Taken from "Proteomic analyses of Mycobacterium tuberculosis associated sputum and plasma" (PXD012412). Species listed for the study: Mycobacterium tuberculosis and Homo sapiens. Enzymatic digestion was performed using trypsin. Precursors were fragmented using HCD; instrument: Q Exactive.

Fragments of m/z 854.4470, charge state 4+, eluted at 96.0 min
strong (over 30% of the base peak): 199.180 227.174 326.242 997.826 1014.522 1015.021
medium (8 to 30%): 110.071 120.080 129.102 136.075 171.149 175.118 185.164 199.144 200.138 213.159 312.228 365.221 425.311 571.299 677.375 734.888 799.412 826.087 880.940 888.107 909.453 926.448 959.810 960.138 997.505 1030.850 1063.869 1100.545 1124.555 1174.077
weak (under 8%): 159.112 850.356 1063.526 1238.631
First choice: ILVVITDGEKFGDPLGYEDVIPEADREGVIR (very strong)
Modified residues: none | Molecular formula: C153H244N38O50 | Precursor mass error: -3.8 ppm | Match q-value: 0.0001 | Protein: Integrin alpha-M (ITGAM, P11215) | Position in protein: 252-282 | Observed mass: 3413.759 Da | Residues whose order the peaks leave open: I5-K10, G12-D13, P14-L15, V20-I21, P22-D25, R26-I30
Fragment matches: 1015.021 is y18 2+ M+1, 227.174 is b2, 1014.522 is y18 2+, 199.180 is a2, 326.242 is b3, 909.453 is y16 2+, 677.375 is y12 2+, 136.075 is immonium Y, 1174.077 is y21 2+, 175.118 is y1, 571.299 is y10 2+, 1100.545 is y20 2+, 213.159 is internal-LV, 171.149 is internal-VV-CO, 120.080 is immonium F, 199.144 is internal-VV, 365.221 is y6 2+, 734.888 is y13 2+, 185.164 is internal-LV-CO, 425.311 is b4, 799.412 is y14 2+, 312.228 is internal-LVV, 880.940 is y15 2+